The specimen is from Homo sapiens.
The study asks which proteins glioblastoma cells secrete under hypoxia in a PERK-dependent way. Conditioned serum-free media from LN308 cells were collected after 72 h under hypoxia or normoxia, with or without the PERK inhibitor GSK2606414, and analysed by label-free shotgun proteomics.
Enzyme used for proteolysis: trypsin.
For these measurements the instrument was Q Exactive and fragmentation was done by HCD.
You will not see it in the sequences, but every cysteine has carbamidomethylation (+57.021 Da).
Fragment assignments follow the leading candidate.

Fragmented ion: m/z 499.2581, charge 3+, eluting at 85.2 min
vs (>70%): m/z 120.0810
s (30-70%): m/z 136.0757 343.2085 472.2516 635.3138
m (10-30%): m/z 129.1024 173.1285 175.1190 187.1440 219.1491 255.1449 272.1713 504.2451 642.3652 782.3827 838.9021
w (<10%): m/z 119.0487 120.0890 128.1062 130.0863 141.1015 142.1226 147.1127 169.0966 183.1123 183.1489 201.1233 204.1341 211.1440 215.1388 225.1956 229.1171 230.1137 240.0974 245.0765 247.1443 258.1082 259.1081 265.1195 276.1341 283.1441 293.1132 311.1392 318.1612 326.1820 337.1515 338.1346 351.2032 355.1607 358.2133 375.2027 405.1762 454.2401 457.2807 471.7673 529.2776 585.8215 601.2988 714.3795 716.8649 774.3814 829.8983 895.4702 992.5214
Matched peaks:
175.1190: y_1
272.1713: y_2
343.2085: y_3
472.2516: y_4
635.3138: y_5
318.1612: y_5++
782.3827: y_6
895.4702: y_7
992.5214: y_8
247.1443: b_2
375.2027: b_3
504.2451: b_4
601.2988: b_5
714.3795: b_6
255.1449: y_2-NH3
326.1820: y_3-NH3
454.2401: y_4-H2O
219.1491: a_2
141.1015: internal AP-CO
169.0966: internal AP
183.1489: internal PL-CO
211.1440: internal PL
230.1137: internal QE-CO
240.0974: internal QE-H2O
258.1082: internal QE
265.1195: internal YE-CO
276.1341: internal FQ
283.1441: internal FY-CO
293.1132: internal YE
311.1392: internal FY
337.1515: internal QEP-H2O
355.1607: internal QEP
358.2133: internal PLF
405.1762: internal FQE
120.0810: F immonium
136.0757: Y immonium
Proposed sequence: VFQEPLFYEAPR (confidence 0.99)
Chemical formula: C72H102N16O19
Calculated monoisotopic mass: 1494.7507 Da
Error: +1.2 ppm
Backbone bonds with an ion: 10 of 11
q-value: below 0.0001
Protein match: Procathepsin L (CTSL, P07711)
Taxon: Homo sapiens
Precursor neutral mass: 1494.752 Da